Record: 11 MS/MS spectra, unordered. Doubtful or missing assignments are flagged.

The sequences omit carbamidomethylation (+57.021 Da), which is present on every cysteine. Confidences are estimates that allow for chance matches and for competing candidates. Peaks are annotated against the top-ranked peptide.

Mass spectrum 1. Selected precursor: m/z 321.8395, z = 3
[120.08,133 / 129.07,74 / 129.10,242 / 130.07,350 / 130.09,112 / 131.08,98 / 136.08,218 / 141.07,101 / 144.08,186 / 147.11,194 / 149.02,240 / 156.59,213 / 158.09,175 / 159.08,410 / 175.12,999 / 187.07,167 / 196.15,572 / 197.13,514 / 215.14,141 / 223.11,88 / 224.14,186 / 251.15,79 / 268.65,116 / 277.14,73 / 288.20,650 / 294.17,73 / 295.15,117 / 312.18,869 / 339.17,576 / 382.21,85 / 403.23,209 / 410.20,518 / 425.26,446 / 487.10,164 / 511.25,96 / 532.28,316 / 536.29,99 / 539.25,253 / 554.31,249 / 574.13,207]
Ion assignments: y1 +R = 175.12 | y2 +H = 312.18 | y2(2+) = 156.59 | y3 +I = 425.26 | y4 +E = 554.31 | b3 +[Gln->pyro-Glu]-QLN = 339.17 | b4 +A = 410.20 | b5 +E = 539.25 | y1-NH3 = 158.09 | y2-H2O = 294.17 | y2-NH3 = 295.15 | y4-H2O = 536.29 | y4-H2O(2+) = 268.65 | a2 = 197.13 | a4 = 382.21 | a5 = 511.25 | int. IH = 251.15
Matches:
#1 [Gln->pyro-Glu]-QLNAEIHR	very strong, 99%

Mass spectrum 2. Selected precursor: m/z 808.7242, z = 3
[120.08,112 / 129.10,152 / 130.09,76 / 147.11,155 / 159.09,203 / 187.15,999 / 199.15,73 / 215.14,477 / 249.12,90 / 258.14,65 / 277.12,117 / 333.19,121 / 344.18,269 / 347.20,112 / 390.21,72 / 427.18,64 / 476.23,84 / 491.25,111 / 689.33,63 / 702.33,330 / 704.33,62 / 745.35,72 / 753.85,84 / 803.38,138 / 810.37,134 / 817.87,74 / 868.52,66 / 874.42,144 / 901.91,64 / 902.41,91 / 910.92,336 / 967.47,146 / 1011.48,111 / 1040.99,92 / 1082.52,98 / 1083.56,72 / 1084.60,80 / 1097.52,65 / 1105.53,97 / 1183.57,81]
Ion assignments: y1 +K = 147.11 | y3 +AE = 347.20 | y4 +E = 476.23 | y6 +PE = 702.33 | y7 +T = 803.38 | y8 +A = 874.42 | y9 +H = 1011.48 | y10 +A = 1082.52 | y11 +T = 1183.57 | y13(2+) +GH = 689.33 | y14(2+) +E = 753.85 | y15(2+) +Q = 817.87 | y16(2+) +W = 910.92 | y17(2+) +L = 967.47 | y18(2+) +F = 1040.99 | y19(2+) +E = 1105.53 | b2 +TL = 215.14 | b3 +E = 344.18 | b4 +F = 491.25 | y1-H2O = 129.10 | y1-NH3 = 130.09 | y2-H2O = 258.14 | y16-H2O(2+) = 901.91 | y16-NH3(2+) = 902.41 | a2 = 187.15 | int. EF-CO = 249.12 | int. EF = 277.12 | int. LEF = 390.21 | Imm-F = 120.08 | Imm-W = 159.09
Matches:
#1 TLEFLWQEGHTAHATPEEAEK	very strong, 99%

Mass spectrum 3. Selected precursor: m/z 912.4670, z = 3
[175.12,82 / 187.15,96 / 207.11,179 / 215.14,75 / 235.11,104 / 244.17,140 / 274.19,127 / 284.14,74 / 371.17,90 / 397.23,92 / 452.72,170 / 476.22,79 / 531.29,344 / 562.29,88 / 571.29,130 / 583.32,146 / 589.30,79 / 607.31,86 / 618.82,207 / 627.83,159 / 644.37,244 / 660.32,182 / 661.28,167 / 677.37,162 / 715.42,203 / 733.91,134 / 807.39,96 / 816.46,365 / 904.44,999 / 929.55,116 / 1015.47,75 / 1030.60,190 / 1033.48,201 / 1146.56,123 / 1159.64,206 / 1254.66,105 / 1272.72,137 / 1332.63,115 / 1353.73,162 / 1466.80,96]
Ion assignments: y2 +PK = 244.17 | y6 = 660.32 | y7 +F = 807.39 | y8 +P = 904.44 | y8(2+) = 452.72 | y9 +E = 1033.48 | y10 +L = 1146.56 | y12 +DA = 1332.63 | b2 +SF = 235.11 | b6 = 607.31 | y9-H2O = 1015.47 | b5-H2O = 476.22 | b6-H2O = 589.30 | a2 = 207.11 | int. SPW = 371.17 | int. PWI = 397.23
Matches:
#1 SFGTTISPWIVTLDALEPFGCQAPK	strong, 90%

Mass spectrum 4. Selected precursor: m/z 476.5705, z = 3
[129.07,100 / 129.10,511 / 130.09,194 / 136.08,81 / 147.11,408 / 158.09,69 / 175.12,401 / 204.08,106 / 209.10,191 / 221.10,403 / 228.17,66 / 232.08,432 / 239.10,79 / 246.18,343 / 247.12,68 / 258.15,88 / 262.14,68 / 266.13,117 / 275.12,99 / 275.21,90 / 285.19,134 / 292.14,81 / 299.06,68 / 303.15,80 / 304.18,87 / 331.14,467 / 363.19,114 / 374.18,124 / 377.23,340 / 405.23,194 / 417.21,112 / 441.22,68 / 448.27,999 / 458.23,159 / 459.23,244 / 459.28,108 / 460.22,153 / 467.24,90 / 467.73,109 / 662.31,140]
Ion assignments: y1 +K = 147.11 | b2 +HH = 275.12 | y1-H2O = 129.10 | y1-NH3 = 130.09 | y2-H2O = 258.15 | Imm-Y = 136.08
Matches:
#1 HHHYGNVHAVEK	weak, 60%
#2 KKDVDEFMASEK as its M+1 isotope	very weak, 5%
The evidence is split between these peptides.

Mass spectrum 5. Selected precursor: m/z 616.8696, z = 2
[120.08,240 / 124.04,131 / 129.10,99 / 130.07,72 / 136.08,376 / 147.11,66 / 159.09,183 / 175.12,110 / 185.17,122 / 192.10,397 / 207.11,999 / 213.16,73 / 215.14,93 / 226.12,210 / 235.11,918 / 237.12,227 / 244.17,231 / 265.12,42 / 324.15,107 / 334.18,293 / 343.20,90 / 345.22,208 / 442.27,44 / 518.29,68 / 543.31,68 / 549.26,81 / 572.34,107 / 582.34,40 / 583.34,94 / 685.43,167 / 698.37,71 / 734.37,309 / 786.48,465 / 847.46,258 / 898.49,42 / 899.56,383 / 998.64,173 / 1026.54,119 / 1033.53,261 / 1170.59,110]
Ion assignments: y1 +K = 147.11 | y2 +P = 244.17 | y3 +T = 345.22 | y5 +QV = 572.34 | y6 +I = 685.43 | y7 +T = 786.48 | y8 +I = 899.56 | y9 +V = 998.64 | b2 +SF = 235.11 | b3 +V = 334.18 | y1-H2O = 129.10 | a2 = 207.11 | int. VI-CO = 185.17 | int. VI = 213.16 | int. IT = 215.14 | int. TIQ = 343.20 | int. TIQV = 442.27 | Imm-F = 120.08
Matches:
#1 SFVITIQVTPK	very strong, 99%

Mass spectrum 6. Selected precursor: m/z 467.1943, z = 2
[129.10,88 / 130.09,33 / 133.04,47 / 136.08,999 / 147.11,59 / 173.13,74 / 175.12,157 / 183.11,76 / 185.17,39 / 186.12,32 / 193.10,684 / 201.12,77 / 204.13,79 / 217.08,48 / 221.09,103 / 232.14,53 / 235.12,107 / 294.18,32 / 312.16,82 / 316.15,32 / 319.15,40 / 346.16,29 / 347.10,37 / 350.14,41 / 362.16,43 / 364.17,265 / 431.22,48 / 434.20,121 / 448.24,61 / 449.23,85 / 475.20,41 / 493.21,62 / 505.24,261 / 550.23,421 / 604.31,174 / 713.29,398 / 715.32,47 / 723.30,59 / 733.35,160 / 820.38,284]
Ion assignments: y1 +K = 147.11 | y2 +G = 204.13 | y3 +C = 364.17 | y4 +E = 493.21 | y5 +G = 550.23 | y6 +Y = 713.29 | b2 +GY = 221.09 | y1-H2O = 129.10 | y1-NH3 = 130.09 | y2-H2O = 186.12 | y3-H2O = 346.16 | y4-H2O = 475.20 | a2 = 193.10 | int. GEC = 347.10 | int. YGE = 350.14 | Imm-C(cam) = 133.04 | Imm-Y = 136.08
Matches:
#1 GYYGECGK	very strong, 99%

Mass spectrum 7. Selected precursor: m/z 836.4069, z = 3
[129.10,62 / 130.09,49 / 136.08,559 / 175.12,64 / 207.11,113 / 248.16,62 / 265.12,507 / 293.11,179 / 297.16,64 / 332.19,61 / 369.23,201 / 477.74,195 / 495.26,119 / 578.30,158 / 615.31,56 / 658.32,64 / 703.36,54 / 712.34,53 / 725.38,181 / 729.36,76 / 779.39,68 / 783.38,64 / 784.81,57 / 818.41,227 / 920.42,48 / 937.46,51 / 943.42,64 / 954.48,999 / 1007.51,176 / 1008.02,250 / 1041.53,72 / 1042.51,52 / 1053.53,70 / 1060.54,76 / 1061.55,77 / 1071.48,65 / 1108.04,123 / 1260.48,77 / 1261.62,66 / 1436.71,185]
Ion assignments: y3 +NAK = 332.19 | y4 +Y = 495.26 | y5 +Y = 658.32 | y6 +A = 729.36 | y8 +PQ = 954.48 | y8(2+) = 477.74 | y9 +V = 1053.53 | y13 = 1436.71 | y19(2+) = 1007.51 | y22(2+) +GGS = 1108.04 | b2 +YE = 293.11 | b11 = 1071.48 | y1-H2O = 129.10 | y1-NH3 = 130.09 | y6-NH3 = 712.34 | y8-NH3 = 937.46 | y20-NH3(2+) = 1042.51 | a2 = 265.12 | int. PQA = 297.16 | int. PAGSHK = 578.30 | Imm-Y = 136.08
Matches:
#1 YEGGSPAGSHKPNTAVPQAYYNAK	strong, 90%

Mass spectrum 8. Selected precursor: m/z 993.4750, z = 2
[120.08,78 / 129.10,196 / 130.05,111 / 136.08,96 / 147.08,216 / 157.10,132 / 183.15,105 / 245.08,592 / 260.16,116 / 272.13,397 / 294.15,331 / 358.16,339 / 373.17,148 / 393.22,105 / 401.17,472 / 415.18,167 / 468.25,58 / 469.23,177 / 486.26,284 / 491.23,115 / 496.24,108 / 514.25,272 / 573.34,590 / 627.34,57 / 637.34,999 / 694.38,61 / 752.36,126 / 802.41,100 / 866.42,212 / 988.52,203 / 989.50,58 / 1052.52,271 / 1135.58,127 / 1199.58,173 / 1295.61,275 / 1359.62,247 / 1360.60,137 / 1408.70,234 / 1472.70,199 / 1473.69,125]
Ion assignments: y2 +M[Oxidation]K = 294.15 | y3 +V = 393.22 | y5 +PF = 637.34 | y6 +D = 752.36 | y7 +N = 866.42 | y9 +SV = 1052.52 | y10 +F = 1199.58 | y11 +C = 1359.62 | y12 +I = 1472.70 | b2 +GV = 157.10 | b3 +D = 272.13 | b4 +E = 401.17 | b5 +I = 514.25 | b6 +I = 627.34 | y5-CH4SO = 573.34 | y9-CH4SO = 988.52 | y10-CH4SO = 1135.58 | y11-CH4SO = 1295.61 | y12-CH4SO = 1408.70 | b5-H2O = 496.24 | a2 = 129.10 | a4 = 373.17 | a5 = 486.26 | int. DE = 245.08 | int. DEI = 358.16 | Imm-F = 120.08
Matches:
#1 GVDEIICFSVNDPFVM[Oxidation]K	very strong, 99%

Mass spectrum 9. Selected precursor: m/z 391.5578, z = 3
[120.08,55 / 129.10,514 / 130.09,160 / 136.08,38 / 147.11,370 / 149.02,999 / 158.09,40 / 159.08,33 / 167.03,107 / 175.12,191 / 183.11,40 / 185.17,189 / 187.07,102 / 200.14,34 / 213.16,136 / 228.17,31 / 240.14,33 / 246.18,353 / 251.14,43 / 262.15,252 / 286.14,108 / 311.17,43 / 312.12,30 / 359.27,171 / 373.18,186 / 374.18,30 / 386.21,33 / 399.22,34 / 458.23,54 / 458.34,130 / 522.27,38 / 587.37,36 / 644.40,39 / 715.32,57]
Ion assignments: y1 +K = 147.11 | y2 +V = 246.18 | y3 +I = 359.27 | y4 +V = 458.34 | y5 +E = 587.37 | y6 +G = 644.40 | b2 +AK = 200.14 | b4 +EE = 458.23 | b7 +AGE = 715.32 | y1-H2O = 129.10 | y1-NH3 = 130.09 | y2-H2O = 228.17 | b2-NH3 = 183.11 | b3-H2O = 311.17 | int. GEV = 286.14
Matches:
#1 AKEEAGEVIVK	very strong, 99%

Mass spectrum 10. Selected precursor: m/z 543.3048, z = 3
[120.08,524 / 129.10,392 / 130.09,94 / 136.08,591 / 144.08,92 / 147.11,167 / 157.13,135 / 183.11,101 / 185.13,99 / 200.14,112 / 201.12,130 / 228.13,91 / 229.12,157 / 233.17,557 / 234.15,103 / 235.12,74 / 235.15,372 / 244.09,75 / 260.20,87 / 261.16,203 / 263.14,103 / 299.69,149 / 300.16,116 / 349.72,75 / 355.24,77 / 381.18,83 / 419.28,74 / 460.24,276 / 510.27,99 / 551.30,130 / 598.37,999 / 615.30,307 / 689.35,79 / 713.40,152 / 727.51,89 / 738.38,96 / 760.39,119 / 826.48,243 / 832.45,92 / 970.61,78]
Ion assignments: y1 +K = 147.11 | y2 +S = 234.15 | y4 +PE = 460.24 | y8 = 832.45 | b3 +QLI = 355.24 | y1-H2O = 129.10 | y1-NH3 = 130.09
Matches:
#1 QLIDQVVSTALPESK	strong, 90%

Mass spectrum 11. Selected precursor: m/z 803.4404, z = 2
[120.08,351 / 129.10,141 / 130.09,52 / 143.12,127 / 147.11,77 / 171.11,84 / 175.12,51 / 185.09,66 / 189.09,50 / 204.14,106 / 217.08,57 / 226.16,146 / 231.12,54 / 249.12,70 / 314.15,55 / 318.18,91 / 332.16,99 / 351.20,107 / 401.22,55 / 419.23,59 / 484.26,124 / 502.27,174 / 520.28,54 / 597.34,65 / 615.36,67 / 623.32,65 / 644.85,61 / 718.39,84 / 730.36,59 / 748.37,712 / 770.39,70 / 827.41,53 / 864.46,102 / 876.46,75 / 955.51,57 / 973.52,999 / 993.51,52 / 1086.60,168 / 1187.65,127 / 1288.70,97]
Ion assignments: y1 +K = 147.11 | y2 +G = 204.14 | y3 +F = 351.20 | y8 = 748.37 | y9 +K = 876.46 | y10 +P = 973.52 | y11 +L = 1086.60 | y12 +T = 1187.65 | y13 +T = 1288.70 | y13(2+) = 644.85 | y14(2+) +F = 718.39 | b2 +GI = 171.11 | b3 +F = 318.18 | b4 +T = 419.23 | b5 +T = 520.28 | y1-H2O = 129.10 | y1-NH3 = 130.09 | y8-H2O = 730.36 | y10-H2O = 955.51 | b4-H2O = 401.22 | b5-H2O = 502.27 | b6-H2O = 615.36 | a2 = 143.12 | int. PK = 226.16 | int. FT-H2O = 231.12 | int. FT = 249.12 | Imm-F = 120.08
Matches:
#1 GIFTTLPKPGGGEFGK	very strong, 99%

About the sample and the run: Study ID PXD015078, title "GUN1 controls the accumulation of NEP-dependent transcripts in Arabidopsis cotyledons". organism=Arabidopsis thaliana. Peptides were produced with trypsin as the protease. The data come from Q Exactive.